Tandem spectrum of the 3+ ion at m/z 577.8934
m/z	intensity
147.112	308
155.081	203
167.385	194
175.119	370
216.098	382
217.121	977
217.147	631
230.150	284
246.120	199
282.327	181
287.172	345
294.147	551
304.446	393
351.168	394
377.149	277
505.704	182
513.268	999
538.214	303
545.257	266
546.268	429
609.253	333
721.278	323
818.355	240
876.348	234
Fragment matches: 147.112 y1 | 216.098 b2 | 230.150 y2-CH4SO | 294.147 y2 | 377.149 internal-QM[Oxidation]T | 538.214 y4 | 545.257 y5-CH4SO | 609.253 y5 | 721.278 b6
Ranked matches:
1. SQM[Oxidation]TQEASDEAEDM[Oxidation]K [good, 90%]
Modifications: oxidation on M3 and oxidation on M14
Elemental formula: C65H106N18O33S2
Calculated mass: 1730.6611 Da
Precursor mass error: -1.6 ppm
Explained intensity: 34%
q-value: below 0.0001
Residues the ladder does not order: S1-Q2, M3-E6, A7-E10, E12-D13

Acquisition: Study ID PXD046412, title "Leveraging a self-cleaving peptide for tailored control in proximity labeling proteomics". Taxon: Homo sapiens. The sample was digested using trypsin. The mass spectrometer used for acquisition was Q Exactive HF. The software merged each recognised isotope cluster into one peak at charge 1.